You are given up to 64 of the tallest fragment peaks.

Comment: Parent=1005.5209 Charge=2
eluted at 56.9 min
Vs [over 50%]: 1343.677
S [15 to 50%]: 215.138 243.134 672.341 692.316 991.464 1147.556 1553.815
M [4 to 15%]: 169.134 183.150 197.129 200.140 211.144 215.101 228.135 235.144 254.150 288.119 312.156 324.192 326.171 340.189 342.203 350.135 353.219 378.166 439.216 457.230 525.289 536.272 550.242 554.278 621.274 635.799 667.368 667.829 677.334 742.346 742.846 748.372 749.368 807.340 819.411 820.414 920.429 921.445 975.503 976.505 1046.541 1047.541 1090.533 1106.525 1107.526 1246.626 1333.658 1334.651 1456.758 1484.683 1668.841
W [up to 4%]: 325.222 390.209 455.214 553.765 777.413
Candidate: EIVDPLPVGVALDAAC[+57.0215]GTGR
Posterior probability: 99%
Mods: carbamidomethylation on C16 | Calculated monoisotopic mass: 2009.0252 Da | Share of listed intensity explained: 74% | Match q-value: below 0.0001 | Source protein: Methyltransferase (FRAAL5015, Q0RFT6) | Position in protein: 68-87 | Taxon: Frankia alni | Precursor neutral mass: 2009.027 Da | Order not shown by the fragments: E1-I2, G17-R20
Ion assignments:
- y(4), 390.209
- y(5), 550.242
- y(6), 621.274
- y(7), 692.316
- y(8), 807.340
- y(9), 920.429
- y(10), 991.464
- y(11), 1090.533
- y(12), 1147.556
- y(13), 1246.626
- y(14), 1343.677
- y(14)++, 672.341
- y(15), 1456.758
- y(16), 1553.815
- y(16)++, 777.413
- y(17), 1668.841
- b(2), 243.134
- b(3), 342.203
- b(4), 457.230
- b(5), 554.278
- b(6), 667.368
- b(3)-H2O, 324.192
- b(4)-H2O, 439.216
- b(5)-H2O, 536.272
- a(2), 215.138
- int. PV-CO, 169.134
- int. PL-CO, 183.150
- int. PV, 197.129
- int. PL, 211.144
- int. VD, 215.101
- int. GVA, 228.135
- int. PVG, 254.150
- int. VDP, 312.156
- int. DPL, 326.171
- int. PVGV, 353.219

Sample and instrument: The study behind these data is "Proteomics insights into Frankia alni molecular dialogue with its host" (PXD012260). Material from Frankia alni ACN14a was analysed. Experimental condition: strain: ACN14a. Digestion: trypsin. The measurements were made on Q Exactive.